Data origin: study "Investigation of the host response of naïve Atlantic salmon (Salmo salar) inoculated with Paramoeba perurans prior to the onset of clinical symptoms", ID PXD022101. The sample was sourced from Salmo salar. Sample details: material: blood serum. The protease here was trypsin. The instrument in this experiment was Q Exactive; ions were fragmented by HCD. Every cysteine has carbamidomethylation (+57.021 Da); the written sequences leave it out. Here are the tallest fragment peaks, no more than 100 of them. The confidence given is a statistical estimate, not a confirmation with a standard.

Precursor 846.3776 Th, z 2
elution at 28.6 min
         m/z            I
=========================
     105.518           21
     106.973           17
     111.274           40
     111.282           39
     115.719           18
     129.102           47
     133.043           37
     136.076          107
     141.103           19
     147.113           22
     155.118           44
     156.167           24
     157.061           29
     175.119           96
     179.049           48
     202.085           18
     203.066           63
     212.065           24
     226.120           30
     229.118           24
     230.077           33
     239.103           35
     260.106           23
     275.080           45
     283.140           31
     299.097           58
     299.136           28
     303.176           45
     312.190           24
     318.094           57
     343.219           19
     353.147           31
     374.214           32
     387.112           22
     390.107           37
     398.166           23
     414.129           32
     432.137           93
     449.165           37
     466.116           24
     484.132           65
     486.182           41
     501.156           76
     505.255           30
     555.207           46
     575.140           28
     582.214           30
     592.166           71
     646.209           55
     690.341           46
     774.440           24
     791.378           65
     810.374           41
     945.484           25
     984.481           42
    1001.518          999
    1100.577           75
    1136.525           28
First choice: SDDNCVPLTNAMAQR (very high)
Mods: only the fixed ones; Formula: C66H110N22O26S2; Precursor error: +0.2 ppm; Backbone bonds with an ion: 11 of 14; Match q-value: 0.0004; Protein match: Alpha-2-HS-glycoprotein 2 (ahsg2, A0A1S3R078); Organism: Salmo salar; Residues the ladder does not order: S1-D2, P7-L8, N10-A11
Fragment ions:
y9 1001.518
y1 175.119
b4 432.137
y10 1100.577
b5 592.166
y7 791.378
b2 203.066
b3 318.094
y6 690.341
y2 303.176
internal NC 275.080
internal DNC 390.107
imm(C(cam)) 133.043
internal DN 230.077
y3 374.214
b4-H2O 414.129
y4 505.255
b5-NH3 575.140
internal PLT 312.190
internal CV 260.106